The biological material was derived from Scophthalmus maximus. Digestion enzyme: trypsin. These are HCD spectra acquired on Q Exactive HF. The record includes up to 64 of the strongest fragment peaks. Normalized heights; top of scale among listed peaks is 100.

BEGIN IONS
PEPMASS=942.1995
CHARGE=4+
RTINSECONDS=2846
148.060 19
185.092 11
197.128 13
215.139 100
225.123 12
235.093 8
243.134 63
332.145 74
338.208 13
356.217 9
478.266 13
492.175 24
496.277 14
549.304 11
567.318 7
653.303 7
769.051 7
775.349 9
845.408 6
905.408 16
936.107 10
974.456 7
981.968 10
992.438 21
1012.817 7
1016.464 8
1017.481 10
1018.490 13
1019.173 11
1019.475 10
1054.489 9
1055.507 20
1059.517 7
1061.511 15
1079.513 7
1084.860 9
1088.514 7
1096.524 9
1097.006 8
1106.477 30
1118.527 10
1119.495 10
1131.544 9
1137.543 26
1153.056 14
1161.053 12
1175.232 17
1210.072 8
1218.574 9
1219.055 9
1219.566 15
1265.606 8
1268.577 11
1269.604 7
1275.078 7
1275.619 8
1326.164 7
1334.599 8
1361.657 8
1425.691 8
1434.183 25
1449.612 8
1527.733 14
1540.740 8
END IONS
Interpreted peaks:
148.060	y1 +E
235.093	y2 +S
332.145	y3 +P
492.175	y4 +C(+57.02)
905.408	y8
992.438	y9 +S
1106.477	y10 +N
1219.566	y11 +I
1334.599	y12 +D
1449.612	y13 +D
1054.489	y19^2
1161.053	y21^2 +GR
1218.574	y22^2 +D
1275.078	y23^2 +I
1118.527	y31^3
1137.543	y32^3 +G
1175.232	y33^3 +L
243.134	b2 +EI
356.217	b3 +L
225.123	b2-H2O
338.208	b3-H2O
496.277	b5-H2O
567.318	b6-H2O
1265.606	b24-NH3^2
215.139	a2
185.092	int(PS)
Suggested sequence: EILGTAQSVGC(+57.02)TIDGRPPHDVIDDINSGKVEC(+57.02)PSE, 99%
Formula: C156H253N45O59S2
Monoisotopic mass: 3764.7622 Da
Precursor mass error: +1.8 ppm
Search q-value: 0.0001
Neutral mass: 3764.769 Da
Residues the ladder does not order: E1-I2, T5-T12, G15-R16, P17-I22, G28-E31